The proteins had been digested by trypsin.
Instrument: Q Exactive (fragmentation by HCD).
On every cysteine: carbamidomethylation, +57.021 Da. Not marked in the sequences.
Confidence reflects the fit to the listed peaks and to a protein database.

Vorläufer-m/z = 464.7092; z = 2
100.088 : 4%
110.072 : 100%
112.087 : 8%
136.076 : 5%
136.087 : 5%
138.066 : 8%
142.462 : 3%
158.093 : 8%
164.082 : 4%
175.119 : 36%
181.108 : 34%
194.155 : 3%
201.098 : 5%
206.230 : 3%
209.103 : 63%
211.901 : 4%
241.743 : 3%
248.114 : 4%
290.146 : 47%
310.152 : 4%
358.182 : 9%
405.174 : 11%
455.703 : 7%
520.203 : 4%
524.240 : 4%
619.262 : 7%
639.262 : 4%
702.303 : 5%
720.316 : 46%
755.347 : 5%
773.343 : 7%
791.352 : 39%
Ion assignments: 175.12 -> y1 +R; 290.15 -> y2 +D; 405.17 -> y3 +D; 520.20 -> y4 +D; 619.26 -> y5 +V; 720.32 -> y6 +T; 791.35 -> y7 +A; 209.10 -> b2 +HA; 310.15 -> b3 +T; 524.24 -> b5 +VD; 639.26 -> b6 +D; 158.09 -> y1-NH3; 702.30 -> y6-H2O; 773.34 -> y7-H2O; 181.11 -> a2; 455.70 -> precursor-H2O++; 110.07 -> immonium H; 112.09 -> immonium R-NH3
Ranked matches:
1. HATVDDDR [0.99]
PTMs: none | Molecular formula: C36H57N13O16 | Matched intensity: 87% | Bond coverage: 7 of 7 | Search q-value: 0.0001 | Neutral mass: 927.404 Da